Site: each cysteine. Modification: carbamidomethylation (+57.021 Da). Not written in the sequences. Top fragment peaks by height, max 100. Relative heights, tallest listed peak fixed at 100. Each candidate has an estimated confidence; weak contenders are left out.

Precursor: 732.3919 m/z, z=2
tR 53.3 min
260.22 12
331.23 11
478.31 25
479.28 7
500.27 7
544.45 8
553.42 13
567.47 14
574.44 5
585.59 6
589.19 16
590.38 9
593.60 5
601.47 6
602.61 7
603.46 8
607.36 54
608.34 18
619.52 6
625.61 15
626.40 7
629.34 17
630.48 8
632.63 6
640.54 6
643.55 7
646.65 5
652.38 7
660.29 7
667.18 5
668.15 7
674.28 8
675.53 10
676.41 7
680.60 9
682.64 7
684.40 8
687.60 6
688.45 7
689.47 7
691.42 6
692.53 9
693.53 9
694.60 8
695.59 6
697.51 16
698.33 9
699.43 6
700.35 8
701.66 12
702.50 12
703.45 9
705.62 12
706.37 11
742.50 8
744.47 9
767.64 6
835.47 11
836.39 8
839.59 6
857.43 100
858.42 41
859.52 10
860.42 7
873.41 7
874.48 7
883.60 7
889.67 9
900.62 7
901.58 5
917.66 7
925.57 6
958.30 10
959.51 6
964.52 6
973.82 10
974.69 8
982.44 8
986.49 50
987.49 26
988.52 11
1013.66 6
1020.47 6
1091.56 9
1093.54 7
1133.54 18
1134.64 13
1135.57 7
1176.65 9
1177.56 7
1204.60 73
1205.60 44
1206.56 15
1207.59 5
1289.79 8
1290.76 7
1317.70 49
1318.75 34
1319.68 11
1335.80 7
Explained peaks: b7 at 857.43, b10 at 1204.60, y5 at 607.36, b8 at 986.49, b11 at 1317.70, b10 M+1 at 1205.60, b7 M+1 at 858.42, b11 M+1 at 1318.75, b8 M+1 at 987.49, y4 at 478.31, y5 M+1 at 608.34, b9 at 1133.54, b5 at 629.34, y10^2+ at 625.61, b9^2+ at 567.47, b9 M+1 at 1134.64, y2 at 260.22, y7 at 835.47, y3 at 331.23, a10 at 1176.65, b5 M+1 at 630.48, b6 at 742.50, y7 M+1 at 836.39, y9 at 1093.54, y4 M+1 at 479.28, b4 at 500.27, y8 at 964.52
Best match: LTREELDEFALK
ID confidence: 99%
Close rivals: none found
Mods: none
Theoretical neutral mass: 1462.7668 Da
Error: +1.7 ppm
Matched intensity: 54%
Bonds covered: 10 of 11

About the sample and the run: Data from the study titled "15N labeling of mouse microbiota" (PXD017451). Recorded for this sample: organism: Mus musculus gut microbiota; material: stool; treatment: 15N-labelled diet; mixture: labelled sample plus unlabelled day 0 reference. The proteins underwent trypsin digestion. These are CID spectra acquired on LTQ Orbitrap Elite. Fragment masses are of low resolution, good to about 0.5 m/z.